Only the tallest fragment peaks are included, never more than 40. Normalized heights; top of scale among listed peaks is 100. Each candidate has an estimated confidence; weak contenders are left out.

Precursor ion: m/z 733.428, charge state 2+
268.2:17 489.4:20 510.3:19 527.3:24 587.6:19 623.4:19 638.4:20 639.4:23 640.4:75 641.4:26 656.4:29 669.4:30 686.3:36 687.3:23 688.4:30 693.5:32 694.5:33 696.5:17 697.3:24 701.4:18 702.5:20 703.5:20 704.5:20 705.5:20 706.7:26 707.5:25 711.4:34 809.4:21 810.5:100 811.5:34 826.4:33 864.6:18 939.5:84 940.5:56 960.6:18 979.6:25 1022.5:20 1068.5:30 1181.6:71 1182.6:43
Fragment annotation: y6 640.4 | y7 +A 711.4 | y8 +V 810.5 | y9 +E 939.5 | y10 +E 1068.5 | y11 +L 1181.6 | y12^2 +R 669.4 | b4 527.3 | b5 +E 656.4 | b7 +VA 826.4 | b9 +PV 1022.5 | y6-17 623.4 | b2-17 268.2 | b4-17 510.3 | b5-18 638.4 | b7-17 809.4 | y6+i 641.4 | y8+i 811.5 | y9+i 940.5 | y11+i 1182.6
Top candidate: QRLEEVAPVLGVR (prob. 99%)
Formula: C64H112N20O19
Calculated monoisotopic mass: 1464.8413 Da
Explained intensity: 63%
Backbone bonds with an ion: 8 of 12
Taxon: Trypanosoma cruzi
Measured neutral mass: 1464.841 Da

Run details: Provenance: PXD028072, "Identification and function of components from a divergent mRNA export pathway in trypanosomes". Sample: Trypanosoma cruzi Dm28c. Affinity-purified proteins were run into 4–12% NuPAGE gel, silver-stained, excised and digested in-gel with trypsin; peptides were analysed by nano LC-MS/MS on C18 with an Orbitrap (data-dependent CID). The peptides come from proteins digested with trypsin. The mass spectrometer was LTQ Orbitrap XL ETD. The fragment scans are low resolution (about ±0.5 m/z).